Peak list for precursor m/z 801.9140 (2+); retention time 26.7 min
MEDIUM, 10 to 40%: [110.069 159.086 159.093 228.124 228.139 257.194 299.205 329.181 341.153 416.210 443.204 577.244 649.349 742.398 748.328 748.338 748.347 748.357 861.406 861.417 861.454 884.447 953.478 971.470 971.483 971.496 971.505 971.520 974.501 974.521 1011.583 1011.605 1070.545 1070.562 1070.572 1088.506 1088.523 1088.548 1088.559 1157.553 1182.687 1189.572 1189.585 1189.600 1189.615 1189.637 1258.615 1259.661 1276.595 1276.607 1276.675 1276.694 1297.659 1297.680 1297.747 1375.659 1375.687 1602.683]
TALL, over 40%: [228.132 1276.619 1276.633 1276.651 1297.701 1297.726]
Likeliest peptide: AGVVSTNLIRNGDWT, secure, 99%
Modifications: none
Formula: C69H111N21O23
Theoretical neutral mass: 1601.8162 Da
Mass error: -1.7 ppm
Bond coverage: 10 of 14
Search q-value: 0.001
Order not shown by the fragments: A1-V3, N11-G12, W14-T15
Annotation: y6 at 748.338, y7 at 861.417, y8 at 974.501, y9 at 1088.548, y10 at 1189.600, y11 at 1276.633, y12 at 1375.687, b3 at 228.132, b8 at 742.398, b10 at 1011.605, b12 at 1182.687, b13 at 1297.680, b13 2+ at 649.349, y9-H2O at 1070.545, y11-H2O at 1258.615, TNL internal at 329.181, STNL internal at 416.210, RNGD internal at 443.204, immonium W at 159.093

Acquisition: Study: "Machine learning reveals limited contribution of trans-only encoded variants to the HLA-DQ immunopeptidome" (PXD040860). The sample was taken from Homo sapiens. Recorded for this sample: run type: fraction series; strain: IHW09100; material: HLA-homozygous B lymphoblastoid cells; medium: RPMI with 15% fetal bovine serum and sodium pyruvate; extract: HLA-DQ-bound peptides (SPVL3 antibody affinity eluate); fraction: RP-HPLC fraction 22. The experiment did not involve protease digestion of the sample. Acquired on TripleTOF 5600.